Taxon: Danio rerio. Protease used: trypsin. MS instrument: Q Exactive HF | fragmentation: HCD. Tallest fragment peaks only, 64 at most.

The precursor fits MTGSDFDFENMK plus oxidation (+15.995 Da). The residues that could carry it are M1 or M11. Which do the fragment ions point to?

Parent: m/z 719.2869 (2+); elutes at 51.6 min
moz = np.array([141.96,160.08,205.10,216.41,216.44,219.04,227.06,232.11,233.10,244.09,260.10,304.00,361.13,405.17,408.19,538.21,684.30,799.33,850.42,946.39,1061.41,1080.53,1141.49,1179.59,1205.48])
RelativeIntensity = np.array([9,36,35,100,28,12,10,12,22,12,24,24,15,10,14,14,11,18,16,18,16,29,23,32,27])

The ions b2 at 233.10, y6 at 799.33 and y10 at 1205.48 fit M11 and not M1. The modification sits at M11, so the peptide is MTGSDFDFENM(+15.99)K.

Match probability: 99%
Annotation:
* 408.19 = y3
* 684.30 = y5
* 799.33 = y6
* 946.39 = y7
* 1061.41 = y8
* 1205.48 = y10
* 233.10 = b2
* 205.10 = a2
* 361.13 = internal-TGSD